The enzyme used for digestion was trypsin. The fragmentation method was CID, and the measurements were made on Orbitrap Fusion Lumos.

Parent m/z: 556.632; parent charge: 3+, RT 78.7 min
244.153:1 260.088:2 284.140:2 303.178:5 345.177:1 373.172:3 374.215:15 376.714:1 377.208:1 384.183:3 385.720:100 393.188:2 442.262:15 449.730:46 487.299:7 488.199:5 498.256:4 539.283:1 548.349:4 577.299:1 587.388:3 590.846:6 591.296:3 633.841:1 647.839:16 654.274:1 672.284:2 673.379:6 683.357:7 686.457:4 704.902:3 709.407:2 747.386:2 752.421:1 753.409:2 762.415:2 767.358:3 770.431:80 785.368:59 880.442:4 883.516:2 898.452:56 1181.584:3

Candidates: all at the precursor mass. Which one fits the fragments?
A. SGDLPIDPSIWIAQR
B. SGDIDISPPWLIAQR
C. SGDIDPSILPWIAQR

Candidate C. For the b and y ions, the match counts are 10 for A, 14 for B and 19 for C.

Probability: 0.99
Fragment ions:
* 244.153 = y4^2
* 260.088 = b3
* 284.140 = internal PW
* 303.178 = y2
* 345.177 = a4
* 373.172 = b4
* 374.215 = y3
* 377.208 = y6-NH3^2
* 385.720 = y6^2
* 442.262 = y7^2
* 487.299 = y4
* 488.199 = b5
* 590.846 = y10^2
* 654.274 = b7-H2O
* 672.284 = b7
* 673.379 = y5
* 704.902 = y12^2
* 753.409 = y6-NH3
* 762.415 = y13^2
* 767.358 = b8-H2O
* 770.431 = y6
* 785.368 = b8
* 880.442 = b9-H2O
* 883.516 = y7
* 898.452 = b9
* 1181.584 = b11